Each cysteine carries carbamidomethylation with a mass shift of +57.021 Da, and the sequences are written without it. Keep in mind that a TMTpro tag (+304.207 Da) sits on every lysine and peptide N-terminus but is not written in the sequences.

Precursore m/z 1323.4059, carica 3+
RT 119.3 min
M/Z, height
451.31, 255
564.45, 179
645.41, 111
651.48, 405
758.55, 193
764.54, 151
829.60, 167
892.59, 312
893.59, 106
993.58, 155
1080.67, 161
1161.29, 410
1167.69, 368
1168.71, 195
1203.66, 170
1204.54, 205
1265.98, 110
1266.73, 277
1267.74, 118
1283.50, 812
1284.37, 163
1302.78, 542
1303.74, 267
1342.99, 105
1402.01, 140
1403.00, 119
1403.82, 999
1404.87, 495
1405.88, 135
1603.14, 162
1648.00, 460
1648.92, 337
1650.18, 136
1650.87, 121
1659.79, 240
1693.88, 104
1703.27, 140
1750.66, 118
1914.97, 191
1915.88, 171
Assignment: NILIATGSEVTPFPGITIDEDTIVSSTGALSLK
How sure: very strong
Modifications: only the fixed ones
Monoisotopic mass: 3967.1902 Da
Mass error: +1.4 ppm
Matched intensity: 90%
Protein: Dihydrolipoyl dehydrogenase, mitochondrial (DLD, P09622)
Position in protein: 178-210
Protein's organism: Homo sapiens
Residues the ladder does not order: N1-L3, T6-E9, P12-F13, P14-I16, T17-I23, G28-A29
Annotation: 451.31 -> y(1), 564.45 -> y(2), 645.41 -> b(3), 651.48 -> y(3), 758.55 -> b(4), 764.54 -> y(4), 829.60 -> b(5), 892.59 -> y(6), 893.59 -> y(6)+i, 993.58 -> y(7), 1080.67 -> y(8), 1161.29 -> y(20)²⁺, 1167.69 -> y(9), 1168.71 -> y(9)+i, 1203.66 -> b(9), 1266.73 -> y(10), 1267.74 -> y(10)+i, 1283.50 -> y(22)²⁺, 1302.78 -> b(10), 1303.74 -> b(10)+i, 1342.99 -> b(23)-H2O²⁺, 1403.82 -> b(11), 1404.87 -> b(11)+i, 1603.14 -> b(29)²⁺, 1648.00 -> b(13), 1648.92 -> b(13)+i, 1650.87 -> b(30)-H2O²⁺ or b(30)-NH3²⁺, 1659.79 -> b(30)²⁺, 1693.88 -> b(31)-H2O²⁺, 1703.27 -> b(31)²⁺, 1750.66 -> b(32)-H2O²⁺, 1914.97 -> b(16), 1915.88 -> b(16)+i

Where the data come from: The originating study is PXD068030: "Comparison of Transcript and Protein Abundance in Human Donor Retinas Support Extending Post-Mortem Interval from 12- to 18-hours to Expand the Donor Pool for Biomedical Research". organism=Homo sapiens. The sample: material: retina (macular punch inferior to fovea); mixed in multiplex: post-mortem interval 12 h and 18 h, 7 donors; fraction: high pH fraction 32% acetonitrile. Peptides were produced with trypsin as the protease. The instrument in this experiment was Orbitrap Eclipse; ions were fragmented by CID. Expect fragment mass errors of up to 0.5 m/z.